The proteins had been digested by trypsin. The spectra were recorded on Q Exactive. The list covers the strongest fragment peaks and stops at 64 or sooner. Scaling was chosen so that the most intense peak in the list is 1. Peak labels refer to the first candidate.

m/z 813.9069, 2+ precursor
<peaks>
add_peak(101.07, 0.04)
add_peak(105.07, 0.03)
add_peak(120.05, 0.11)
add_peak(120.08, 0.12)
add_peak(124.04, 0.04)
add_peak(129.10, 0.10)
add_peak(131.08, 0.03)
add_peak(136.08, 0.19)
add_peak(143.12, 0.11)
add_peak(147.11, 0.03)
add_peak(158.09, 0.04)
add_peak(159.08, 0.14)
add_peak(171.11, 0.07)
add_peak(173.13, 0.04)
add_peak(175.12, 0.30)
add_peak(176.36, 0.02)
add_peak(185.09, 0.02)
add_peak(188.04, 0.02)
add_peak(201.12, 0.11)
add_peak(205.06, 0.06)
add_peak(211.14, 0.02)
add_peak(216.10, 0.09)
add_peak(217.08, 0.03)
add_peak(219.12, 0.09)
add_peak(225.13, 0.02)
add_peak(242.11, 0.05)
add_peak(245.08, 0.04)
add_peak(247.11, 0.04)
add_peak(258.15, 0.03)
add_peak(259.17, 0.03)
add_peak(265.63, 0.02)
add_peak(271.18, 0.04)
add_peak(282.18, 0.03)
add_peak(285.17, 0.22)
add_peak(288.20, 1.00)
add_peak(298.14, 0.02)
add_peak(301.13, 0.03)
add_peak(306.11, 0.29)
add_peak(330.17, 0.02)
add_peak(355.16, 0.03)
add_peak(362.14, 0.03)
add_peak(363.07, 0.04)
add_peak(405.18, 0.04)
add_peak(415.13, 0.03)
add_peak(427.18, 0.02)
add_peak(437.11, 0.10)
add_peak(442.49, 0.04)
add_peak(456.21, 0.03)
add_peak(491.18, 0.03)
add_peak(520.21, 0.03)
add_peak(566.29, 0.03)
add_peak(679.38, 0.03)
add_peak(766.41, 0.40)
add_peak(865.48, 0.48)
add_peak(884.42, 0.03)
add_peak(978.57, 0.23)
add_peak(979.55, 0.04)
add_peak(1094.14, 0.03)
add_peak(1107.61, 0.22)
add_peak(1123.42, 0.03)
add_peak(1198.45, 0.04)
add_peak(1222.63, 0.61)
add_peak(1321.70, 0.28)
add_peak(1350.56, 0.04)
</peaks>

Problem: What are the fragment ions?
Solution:
* 131.08 = a2
* 136.08 = immonium Y
* 158.09 = y1-NH3
* 159.08 = b2
* 173.13 = int(SL-CO)
* 175.12 = y1
* 201.12 = int(SL)
* 205.06 = int(GM[+15.9949])
* 217.08 = int(DE-CO)
* 219.12 = int(M[+15.9949]V-CO)
* 242.11 = b3-CH4SO
* 245.08 = int(DE)
* 247.11 = int(M[+15.9949]V)
* 271.18 = y2-NH3
* 288.20 = y2
* 306.11 = b3
* 362.14 = int(M[+15.9949]VD)
* 405.18 = b4
* 456.21 = b5-CH4SO
* 491.18 = int(M[+15.9949]VDE)
* 520.21 = b5
* 566.29 = y4
* 679.38 = y5
* 766.41 = y6
* 865.48 = y7
* 978.57 = y8
* 1107.61 = y9
* 1222.63 = y10
* 1321.70 = y11

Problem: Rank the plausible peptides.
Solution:
1. TGM[+15.9949]VDEIVSLYDIR, 99%

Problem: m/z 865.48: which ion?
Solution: The identity of the m/z 865.48 peak is y7: the last 7 residues (VSLYDIR), charge 1+.

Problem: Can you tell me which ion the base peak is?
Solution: Assignment for m/z 288.20: y2, i.e. the last 2 residues (IR), charge 1+.